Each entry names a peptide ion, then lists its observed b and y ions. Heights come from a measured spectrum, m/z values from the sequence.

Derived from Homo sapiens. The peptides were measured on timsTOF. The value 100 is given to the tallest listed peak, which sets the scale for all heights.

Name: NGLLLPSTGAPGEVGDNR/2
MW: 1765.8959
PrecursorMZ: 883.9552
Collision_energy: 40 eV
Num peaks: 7
285.156 81 b3
398.240 87 b4
511.324 100 b5
560.279 96 y5
843.396 62 y8
971.454 76 y10
1256.587 25 y13

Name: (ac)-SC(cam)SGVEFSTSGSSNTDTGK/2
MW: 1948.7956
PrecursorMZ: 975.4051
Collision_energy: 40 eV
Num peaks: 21
290.081 55 b2
377.113 68 b3
420.209 42 y4
434.134 47 b4
521.257 41 y5
533.202 83 b5
635.299 79 y6
662.245 100 b6
722.332 59 y7
809.313 36 b7
809.364 42 y8
866.385 53 y9
896.345 34 b8
953.417 30 y10
997.393 58 b9
1054.465 26 y11
1084.425 30 b10
1141.497 35 y12
1288.565 39 y13
1417.608 67 y14
1573.698 27 y16

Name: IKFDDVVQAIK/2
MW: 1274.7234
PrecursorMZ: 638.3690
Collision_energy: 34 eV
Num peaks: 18
242.186 18 b2
260.197 42 y2
331.234 67 y3
389.255 37 b3
459.293 85 y4
504.282 28 b4
558.361 23 y5
619.309 44 b5
657.429 38 y6
718.377 29 b6
772.456 57 y7
817.445 31 b7
887.483 46 y8
945.504 38 b8
1016.541 30 b9
1034.552 100 y9
1129.625 55 b10
1162.647 21 y10

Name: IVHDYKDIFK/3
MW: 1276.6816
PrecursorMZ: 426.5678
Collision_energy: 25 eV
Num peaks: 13
294.181 34 y2
378.706 41 b6^2
407.229 60 y6^2
407.265 60 y3
465.246 50 b4
522.292 38 y4
533.272 100 y8^2
566.295 62 b9^2
582.806 75 y9^2
650.387 30 y5
813.451 29 y6
871.431 22 b7
928.477 30 y7

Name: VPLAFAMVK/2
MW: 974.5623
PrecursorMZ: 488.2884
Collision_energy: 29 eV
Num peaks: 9
246.181 40 y2
381.250 75 b4
448.259 19 y4
595.327 35 y5
599.355 26 b6
666.364 100 y6
779.448 78 y7
829.464 25 b8
876.501 43 y8